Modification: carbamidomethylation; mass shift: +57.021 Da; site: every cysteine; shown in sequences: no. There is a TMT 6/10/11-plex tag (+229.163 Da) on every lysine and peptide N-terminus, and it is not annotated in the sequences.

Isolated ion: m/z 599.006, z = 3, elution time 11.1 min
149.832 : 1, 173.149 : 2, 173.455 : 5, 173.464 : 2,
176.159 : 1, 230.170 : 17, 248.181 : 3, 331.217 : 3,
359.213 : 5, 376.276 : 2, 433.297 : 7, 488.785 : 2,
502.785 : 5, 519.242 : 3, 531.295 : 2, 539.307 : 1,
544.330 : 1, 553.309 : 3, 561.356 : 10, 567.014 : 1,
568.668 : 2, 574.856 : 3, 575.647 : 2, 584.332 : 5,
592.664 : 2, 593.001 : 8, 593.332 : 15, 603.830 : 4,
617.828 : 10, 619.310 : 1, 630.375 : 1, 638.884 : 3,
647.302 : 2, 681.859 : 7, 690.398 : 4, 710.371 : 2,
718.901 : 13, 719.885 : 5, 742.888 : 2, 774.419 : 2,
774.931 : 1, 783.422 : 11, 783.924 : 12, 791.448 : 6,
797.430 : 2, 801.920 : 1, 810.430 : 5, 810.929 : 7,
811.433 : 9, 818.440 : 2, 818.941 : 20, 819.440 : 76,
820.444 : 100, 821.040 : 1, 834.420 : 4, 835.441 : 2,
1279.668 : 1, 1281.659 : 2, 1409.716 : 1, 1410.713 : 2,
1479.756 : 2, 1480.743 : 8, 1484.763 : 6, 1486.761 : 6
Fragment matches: 376.276 y1, 433.297 y2, 561.356 y3, 690.398 y4, 791.448 y5, 574.856 y6^2+, 638.884 y7^2+, 718.901 y8^2+, 359.213 b1, 519.242 b2, 647.302 b3, 502.785 b4^2+, 553.309 b5^2+, 617.828 b6^2+, 681.859 b7^2+, 710.371 b8^2+, 544.330 y3-17, 774.419 y5-17, 630.375 y7-17^2+, 331.217 a1, 619.310 a3, 593.001 prec-18^3+, 593.332 prec-17^3+, 230.170 intact tag
Ranking:
#1 ECQKTEQGK (99%)
PTMs: only the fixed ones | Calculated monoisotopic mass: 1793.9914 Da | Matched intensity: 29% | Bond coverage: 8 of 8 | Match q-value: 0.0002 | Taxon: Homo sapiens | Precursor neutral mass: 1793.996 Da | Residues the ladder does not order: none

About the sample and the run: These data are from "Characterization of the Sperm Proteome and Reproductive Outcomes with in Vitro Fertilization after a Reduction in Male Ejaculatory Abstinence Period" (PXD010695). The sample material stems from Homo sapiens. The protease used was trypsin. Which instrument and fragmentation? Orbitrap Fusion and HCD.